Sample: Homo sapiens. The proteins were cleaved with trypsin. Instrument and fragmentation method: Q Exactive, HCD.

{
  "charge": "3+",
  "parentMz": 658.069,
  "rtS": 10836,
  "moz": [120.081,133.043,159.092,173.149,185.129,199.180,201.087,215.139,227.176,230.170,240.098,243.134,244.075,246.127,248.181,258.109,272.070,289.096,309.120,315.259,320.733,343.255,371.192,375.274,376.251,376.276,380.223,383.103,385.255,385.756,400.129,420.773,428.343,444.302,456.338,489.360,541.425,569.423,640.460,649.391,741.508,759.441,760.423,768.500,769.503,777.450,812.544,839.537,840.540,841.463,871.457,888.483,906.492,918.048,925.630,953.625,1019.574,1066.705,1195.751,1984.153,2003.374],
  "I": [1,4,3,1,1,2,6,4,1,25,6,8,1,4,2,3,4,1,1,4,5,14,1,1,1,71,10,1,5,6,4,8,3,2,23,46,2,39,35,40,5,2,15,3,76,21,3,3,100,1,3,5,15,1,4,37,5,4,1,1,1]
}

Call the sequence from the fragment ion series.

Precursor record: m/z 658.069 | charge 3+ | neutral mass 1971.185 Da.

The y ladder begins at 19.018 (water plus a proton) and is read from the C-terminus:
y1 376.276: +357.258 = K(+229.16)
y2 489.360: +113.084 = L/I
y3 649.391: +160.031 = C(+57.02)
y4 777.450: +128.059 = Q
y5 906.492: +129.042 = E
y6 1019.574: +113.082 = L/I
Going from the last y ion to the whole peptide (MH+): 952.62 = an unassigned stretch

Here is the b series, read from the N-terminus and starting from a proton (1.007):
b1 343.255: +342.248 = L/I with the terminal +229.16
b2 456.338: +113.083 = L/I
b3 569.423: +113.085 = L/I
b4 640.460: +71.037 = A
b5 769.503: +129.043 = E
b6 840.540: +71.037 = A
b7 953.625: +113.085 = L/I
b8 1066.705: +113.080 = L/I
b9 1195.751: +129.046 = E

matched_peptide = [+229.1629]-LLLAEALLEQC[+57.0215]LK[+229.1629]; calculated_mass = 1971.184 Da. Telling L from I takes more than these masses.

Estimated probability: 99%
Matched peaks: 133.043 (immonium C(cam)) | 185.129 (internal-LA) | 199.180 (internal-LL-CO) | 201.087 (internal-AE) | 215.139 (internal-LE-CO) | 227.176 (internal-LL) | 230.170 (intact tag) | 240.098 (internal-EQ-H2O) | 243.134 (internal-LE) | 258.109 (internal-EQ) | 289.096 (internal-QC[+57.0215]) | 315.259 (a1) | 343.255 (b1) | 371.192 (internal-LEQ) | 376.276 (y1) | 428.343 (a2) | 456.338 (b2) | 489.360 (y2) | 541.425 (a3) | 569.423 (b3) | 640.460 (b4) | 649.391 (y3) | 741.508 (a5) | 759.441 (y4-H2O) | 760.423 (y4-NH3) | 769.503 (b5) | 777.450 (y4) | 812.544 (a6) | 840.540 (b6) | 888.483 (y5-H2O) | 906.492 (y5) | 925.630 (a7) | 953.625 (b7) | 1019.574 (y6) | 1066.705 (b8) | 1195.751 (b9)